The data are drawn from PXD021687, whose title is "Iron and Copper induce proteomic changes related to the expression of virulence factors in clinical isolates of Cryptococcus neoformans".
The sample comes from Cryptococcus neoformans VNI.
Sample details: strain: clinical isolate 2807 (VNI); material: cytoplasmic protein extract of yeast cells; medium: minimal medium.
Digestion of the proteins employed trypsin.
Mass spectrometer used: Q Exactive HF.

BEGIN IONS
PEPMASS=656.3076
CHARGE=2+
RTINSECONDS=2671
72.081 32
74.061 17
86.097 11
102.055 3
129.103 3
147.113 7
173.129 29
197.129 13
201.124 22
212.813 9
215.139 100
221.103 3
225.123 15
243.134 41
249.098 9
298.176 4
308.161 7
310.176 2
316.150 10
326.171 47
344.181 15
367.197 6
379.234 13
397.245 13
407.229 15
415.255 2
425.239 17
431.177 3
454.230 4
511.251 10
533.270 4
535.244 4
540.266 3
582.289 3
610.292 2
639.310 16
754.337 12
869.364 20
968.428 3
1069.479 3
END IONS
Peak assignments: y1 at 147.113; y2 at 310.176; y3 at 367.197; y4 at 454.230; y5 at 511.251; y6 at 582.289; y7 at 639.310; y8 at 754.337; y9 at 869.364; y10 at 968.428; y11 at 1069.479; y11++ at 535.244; b2 at 243.134; b3 at 344.181; y1-H2O at 129.103; b2-H2O at 225.123; b3-H2O at 326.171; b4-H2O at 425.239; b5-H2O at 540.266; a1 at 102.055; a2 at 215.139; int(TV-CO) at 173.129; int(TV) at 201.124; int(TVD) at 316.150; int(TVDD) at 431.177; Imm-V at 72.081; Imm-T at 74.061; Imm-L/I at 86.097
Potential peptides: {"EITVDDGAGSGYK": "almost certain, 99%"}
PTMs: none
Formula: C55H86N14O23
Calculated monoisotopic mass: 1310.5990 Da
Bond coverage: 11 of 12
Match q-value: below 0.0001
Order not shown by the fragments: E1-I2